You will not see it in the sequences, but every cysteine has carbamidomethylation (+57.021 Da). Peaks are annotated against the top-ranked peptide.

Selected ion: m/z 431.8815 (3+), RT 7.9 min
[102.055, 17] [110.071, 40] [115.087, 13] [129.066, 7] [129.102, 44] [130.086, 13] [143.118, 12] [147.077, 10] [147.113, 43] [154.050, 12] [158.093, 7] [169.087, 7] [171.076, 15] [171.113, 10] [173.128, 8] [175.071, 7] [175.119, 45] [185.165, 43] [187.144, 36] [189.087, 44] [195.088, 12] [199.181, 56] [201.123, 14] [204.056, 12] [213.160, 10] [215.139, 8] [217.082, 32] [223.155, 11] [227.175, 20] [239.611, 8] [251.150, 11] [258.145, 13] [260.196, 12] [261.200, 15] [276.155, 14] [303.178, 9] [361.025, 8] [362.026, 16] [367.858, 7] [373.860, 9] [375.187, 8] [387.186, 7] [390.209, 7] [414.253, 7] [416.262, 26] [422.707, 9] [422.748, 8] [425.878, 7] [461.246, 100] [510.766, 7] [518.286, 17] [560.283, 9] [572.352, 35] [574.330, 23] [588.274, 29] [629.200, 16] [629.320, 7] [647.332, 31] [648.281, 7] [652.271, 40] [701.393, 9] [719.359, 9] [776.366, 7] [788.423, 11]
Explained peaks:
y1 175.119
y2 303.178
y3 416.262
y5 572.352
y6 701.393
y7 788.423
y10++ 560.283
y10+++ 373.860
b2 175.071
y1-NH3 158.093
a2 147.077
precursor-H2O+++ 425.878
immonium E 102.055
immonium H 110.071
Putative peptide: SSHGHSEGVLQR - secure
Theoretical neutral mass: 1292.6222 Da
Precursor mass error: +0.4 ppm
Matched intensity: 21%
Bond coverage: 7 of 11
Order not fixed by the main ion series: H3-H5, G8-V9

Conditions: Enzyme: trypsin. Instrument = Orbitrap Exploris 480; fragmentation = HCD.